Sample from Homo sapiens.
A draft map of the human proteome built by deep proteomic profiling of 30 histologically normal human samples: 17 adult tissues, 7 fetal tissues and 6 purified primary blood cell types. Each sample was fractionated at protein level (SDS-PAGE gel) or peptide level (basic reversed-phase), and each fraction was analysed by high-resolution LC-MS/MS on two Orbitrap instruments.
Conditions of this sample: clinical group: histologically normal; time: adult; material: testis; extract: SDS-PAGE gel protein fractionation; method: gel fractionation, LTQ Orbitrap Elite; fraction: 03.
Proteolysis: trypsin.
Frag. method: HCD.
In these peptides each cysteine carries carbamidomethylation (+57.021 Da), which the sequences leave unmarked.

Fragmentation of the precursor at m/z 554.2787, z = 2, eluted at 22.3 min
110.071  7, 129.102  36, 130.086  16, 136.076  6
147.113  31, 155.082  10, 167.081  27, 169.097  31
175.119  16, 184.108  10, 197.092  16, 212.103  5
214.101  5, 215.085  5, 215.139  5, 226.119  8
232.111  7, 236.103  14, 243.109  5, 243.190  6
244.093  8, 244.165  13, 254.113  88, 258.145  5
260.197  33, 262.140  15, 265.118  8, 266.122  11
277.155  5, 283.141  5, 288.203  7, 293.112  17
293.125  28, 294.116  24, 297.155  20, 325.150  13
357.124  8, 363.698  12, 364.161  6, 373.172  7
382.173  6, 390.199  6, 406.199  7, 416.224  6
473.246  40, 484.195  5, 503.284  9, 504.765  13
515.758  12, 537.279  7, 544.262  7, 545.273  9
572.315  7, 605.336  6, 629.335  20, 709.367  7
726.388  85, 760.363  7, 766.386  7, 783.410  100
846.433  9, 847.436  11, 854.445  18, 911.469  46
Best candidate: (+42.01)-GPGAGPGVGGPSR, probability 99%
Formula: C46H74N16O16
Monoisotopic mass: 1106.5469 Da
Cleavages seen: 10 of 12
Species: Homo sapiens
Precursor neutral mass: 1106.543 Da
Order not shown by the fragments: G10-S12
Fragment assignments: 175.119 [y1]; 416.224 [y4]; 473.246 [y5]; 572.315 [y6]; 629.335 [y7]; 726.388 [y8]; 363.698 [y8++]; 783.410 [y9]; 854.445 [y10]; 911.469 [y11]; 504.765 [y12++]; 197.092 [b2]; 254.113 [b3]; 325.150 [b4]; 382.173 [b5]; 709.367 [y8-NH3]; 766.386 [y9-NH3]; 236.103 [b3-H2O]; 364.161 [b5-H2O]; 169.097 [a2]; 226.119 [a3]; 297.155 [a4]; 545.273 [parent-H2O++]; 155.082 [int. PG]; 212.103 [int. GPG]; 283.141 [int. PGAG]